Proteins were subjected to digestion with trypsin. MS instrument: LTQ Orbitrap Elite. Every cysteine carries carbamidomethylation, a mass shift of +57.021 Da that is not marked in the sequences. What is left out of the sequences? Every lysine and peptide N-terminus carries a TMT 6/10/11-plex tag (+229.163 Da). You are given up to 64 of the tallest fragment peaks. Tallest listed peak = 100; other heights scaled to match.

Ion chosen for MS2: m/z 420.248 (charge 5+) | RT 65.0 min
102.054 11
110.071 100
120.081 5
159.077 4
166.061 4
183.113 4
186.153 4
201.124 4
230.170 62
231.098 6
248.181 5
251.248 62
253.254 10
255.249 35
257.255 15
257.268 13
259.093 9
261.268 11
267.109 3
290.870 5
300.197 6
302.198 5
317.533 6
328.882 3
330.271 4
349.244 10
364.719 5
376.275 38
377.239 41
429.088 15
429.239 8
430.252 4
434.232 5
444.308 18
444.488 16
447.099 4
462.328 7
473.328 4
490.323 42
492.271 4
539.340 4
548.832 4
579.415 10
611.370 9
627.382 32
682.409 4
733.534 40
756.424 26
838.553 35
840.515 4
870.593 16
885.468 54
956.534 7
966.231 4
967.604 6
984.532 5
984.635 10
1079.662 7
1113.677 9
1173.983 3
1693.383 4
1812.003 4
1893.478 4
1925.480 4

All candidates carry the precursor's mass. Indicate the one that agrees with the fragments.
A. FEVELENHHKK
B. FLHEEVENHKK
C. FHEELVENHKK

Chosen: B (FLHEEVENHKK).

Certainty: very strong
Assigned peaks:
110.071 immonium H
230.170 tag ion
885.468 b5
490.323 b2
377.239 b1
733.534 y2
376.275 y1
627.382 b3
756.424 b4
870.593 y3
102.054 immonium E
984.635 y4
349.244 a1
259.093 int(EE)
1113.677 y5
956.534 a6
462.328 a2
231.098 int(EE-CO)
967.604 y4-NH3
984.532 b6
434.232 b5-H2O 2+
120.081 immonium F
290.870 y3 3+
548.832 y5-NH3 2+
328.882 y4 3+
267.109 int(HE)